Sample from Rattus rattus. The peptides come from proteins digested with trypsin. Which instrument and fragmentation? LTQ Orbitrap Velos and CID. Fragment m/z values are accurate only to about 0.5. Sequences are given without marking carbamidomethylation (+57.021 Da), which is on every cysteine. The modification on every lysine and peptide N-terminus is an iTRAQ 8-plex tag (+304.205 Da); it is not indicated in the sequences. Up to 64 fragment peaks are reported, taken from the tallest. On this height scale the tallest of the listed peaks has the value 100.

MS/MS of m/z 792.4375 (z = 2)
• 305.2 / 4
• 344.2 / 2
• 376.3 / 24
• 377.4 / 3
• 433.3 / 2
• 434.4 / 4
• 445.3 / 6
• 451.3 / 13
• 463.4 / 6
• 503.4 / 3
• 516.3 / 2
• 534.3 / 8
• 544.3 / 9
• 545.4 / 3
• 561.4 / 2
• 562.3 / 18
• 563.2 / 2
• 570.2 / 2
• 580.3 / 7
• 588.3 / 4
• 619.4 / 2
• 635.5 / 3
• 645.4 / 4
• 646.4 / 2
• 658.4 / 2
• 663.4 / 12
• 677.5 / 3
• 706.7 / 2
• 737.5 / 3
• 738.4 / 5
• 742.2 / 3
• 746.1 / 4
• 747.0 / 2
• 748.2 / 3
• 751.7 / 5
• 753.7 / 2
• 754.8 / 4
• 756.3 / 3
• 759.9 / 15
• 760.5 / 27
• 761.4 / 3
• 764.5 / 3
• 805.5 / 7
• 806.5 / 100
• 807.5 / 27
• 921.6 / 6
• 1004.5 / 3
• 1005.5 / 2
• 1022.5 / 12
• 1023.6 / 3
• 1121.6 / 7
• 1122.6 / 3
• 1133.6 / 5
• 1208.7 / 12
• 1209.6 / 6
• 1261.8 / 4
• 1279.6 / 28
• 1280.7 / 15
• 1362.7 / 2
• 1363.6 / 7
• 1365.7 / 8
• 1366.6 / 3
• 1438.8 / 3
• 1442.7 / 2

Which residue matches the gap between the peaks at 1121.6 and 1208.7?
A residue mass of 87.0, that of serine (S), matches the observed gap of 87.1.

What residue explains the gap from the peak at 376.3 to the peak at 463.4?
With a residue mass of 87.0, serine (S) matches the gap of 87.1.

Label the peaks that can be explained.
451.3  y1
580.3  y2
806.5  y4
921.6  y5
1022.5  y6
1121.6  y7
561.4  y7++
1208.7  y8
376.3  b1
463.4  b2
562.3  b3
663.4  b4
1133.6  b8
433.3  y1-H2O
434.4  y1-NH3
445.3  b2-H2O
544.3  b3-H2O
645.4  b4-H2O
760.5  b5-H2O
534.3  a3
377.4  b1 isotope
545.4  b3-H2O isotope
563.2  b3 isotope
761.4  b5-H2O isotope
807.5  y4 isotope
1023.6  y6 isotope
1122.6  y7 isotope
1209.6  y8 isotope

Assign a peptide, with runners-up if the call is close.
ASVTDPEEK
Estimated confidence: 99%
Lower-ranked matches: none close